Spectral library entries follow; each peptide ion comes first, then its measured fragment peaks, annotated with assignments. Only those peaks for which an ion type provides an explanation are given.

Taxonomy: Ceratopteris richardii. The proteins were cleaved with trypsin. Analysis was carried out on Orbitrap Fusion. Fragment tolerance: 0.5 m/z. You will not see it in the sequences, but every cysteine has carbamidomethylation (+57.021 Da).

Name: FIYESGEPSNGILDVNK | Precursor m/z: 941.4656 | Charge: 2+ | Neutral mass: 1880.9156
Mass	I(rel) %	Annotation
758.23	13.0	y7+
808.29	16.9	b7-H2O+
811.47	28.1	y15++
826.21	27.9	b7+
923.23	42.8	b8+
932.50	27.9	parent-H2O++
1056.32	100.0	y10+
1057.29	59.6	y10+ isotope
1124.45	13.0	b10+
1185.42	11.9	y11+
1407.63	12.9	b13+
1621.45	16.0	y15+ or b15+
END
Confidence: very high

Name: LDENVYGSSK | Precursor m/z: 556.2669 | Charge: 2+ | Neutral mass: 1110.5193
Mass	I(rel) %	Annotation
200.98	6.3	a2+
229.03	18.5	b2+
321.11	6.9	y3+
358.01	5.7	b3+
378.07	36.4	y4+
433.22	5.8	y8-H2O++
442.39	9.9	y8++
471.98	16.1	b4+
499.61	14.6	y9++
541.11	84.3	y5+
541.99	28.3	y5+ isotope
546.76	100.0	parent-H2O++
571.15	17.7	b5+
572.19	5.7	b5+ isotope
640.12	20.3	y6+
641.13	9.7	y6+ isotope
717.13	8.8	b6-NH3+
734.06	10.1	b6+
754.21	38.8	y7+
755.21	19.0	y7+ isotope
861.21	9.2	b8-NH3+
866.19	7.0	y8-NH3+
883.17	91.0	y8+
884.16	34.3	y8+ isotope
998.18	18.5	y9+
999.24	11.0	y9+ isotope
END
Confidence: very high

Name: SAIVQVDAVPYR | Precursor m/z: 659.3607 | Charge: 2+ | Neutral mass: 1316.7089
Mass	I(rel) %	Annotation
272.17	6.2	b3+
371.25	7.8	b4+
435.17	100.0	y3+
436.13	26.6	y3+ isotope
517.15	4.8	y4-NH3+
523.88	14.2	y9++
534.26	22.9	y4+
535.30	4.3	y4+ isotope
580.39	9.4	b6-H2O+ or y10++
598.40	13.3	b6+
605.17	12.3	y5+
650.31	15.6	parent-H2O++
713.43	5.3	b7+
720.25	16.8	y6+
767.42	8.0	b8-NH3+
768.47	4.7	b8-NH3+ isotope
784.39	25.9	b8+
819.38	15.2	y7+
820.45	8.5	y7+ isotope
865.52	17.8	b9-H2O+
883.42	82.1	b9+
884.55	34.4	b9+ isotope
947.58	16.4	y8+
948.44	9.4	y8+ isotope
1046.65	15.5	y9+
END
Confidence: very high

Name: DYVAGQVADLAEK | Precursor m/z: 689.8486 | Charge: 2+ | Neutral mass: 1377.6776
Mass	I(rel) %	Annotation
347.08	9.8	y3+
449.08	18.8	b4+
460.18	8.4	y4+
575.25	10.8	y5+
646.34	27.5	y6+
680.91	100.0	parent-H2O++
733.40	12.0	b7+
745.45	17.4	y7+
746.51	10.2	y7+ isotope
930.37	17.9	y9+
1001.56	45.1	y10+
1002.47	20.3	y10+ isotope
1103.45	18.2	b11+
END
Confidence: very high